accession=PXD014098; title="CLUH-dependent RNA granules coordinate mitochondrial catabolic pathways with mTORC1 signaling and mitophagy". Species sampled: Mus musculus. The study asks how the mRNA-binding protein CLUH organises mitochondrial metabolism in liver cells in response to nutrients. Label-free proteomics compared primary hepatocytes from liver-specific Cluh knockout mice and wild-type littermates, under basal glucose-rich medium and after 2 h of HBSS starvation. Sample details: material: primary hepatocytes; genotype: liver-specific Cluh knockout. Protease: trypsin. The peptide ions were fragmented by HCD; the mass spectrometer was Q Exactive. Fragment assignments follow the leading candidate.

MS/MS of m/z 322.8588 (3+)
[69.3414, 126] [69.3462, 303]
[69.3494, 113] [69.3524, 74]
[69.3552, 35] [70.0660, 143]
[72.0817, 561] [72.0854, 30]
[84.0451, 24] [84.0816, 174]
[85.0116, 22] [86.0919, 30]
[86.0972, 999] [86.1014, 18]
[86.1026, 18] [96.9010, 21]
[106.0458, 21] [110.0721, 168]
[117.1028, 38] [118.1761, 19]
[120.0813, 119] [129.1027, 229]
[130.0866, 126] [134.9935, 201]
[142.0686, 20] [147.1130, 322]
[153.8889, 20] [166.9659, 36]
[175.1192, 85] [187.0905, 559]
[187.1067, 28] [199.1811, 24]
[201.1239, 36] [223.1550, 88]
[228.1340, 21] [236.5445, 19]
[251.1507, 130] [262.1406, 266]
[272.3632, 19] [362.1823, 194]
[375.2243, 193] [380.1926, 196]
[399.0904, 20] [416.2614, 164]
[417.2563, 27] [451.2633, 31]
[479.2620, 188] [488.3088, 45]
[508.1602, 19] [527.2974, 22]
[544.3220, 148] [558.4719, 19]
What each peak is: 86.10 (imm. L/I), 72.08 (imm. V), 147.11 (y1+), 262.14 (y2+), 129.10 (y1-H2O+), 380.19 (b3+), 362.18 (b3-H2O+), 375.22 (y3+), 479.26 (b4+), 84.08 (imm. K-NH3), 110.07 (imm. H), 251.15 (b2+), 130.09 (y1-NH3+), 223.16 (a2+), 488.31 (y4+), 84.05 (imm. E-H2O)
Peptide: HIEVLIDK, almost certain, 99%
Chemical formula: C44H75N11O13; Calculated monoisotopic mass: 965.5546 Da; Explained intensity: 60%; Backbone bonds with an ion: 6 of 7; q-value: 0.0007; Taxon: Mus musculus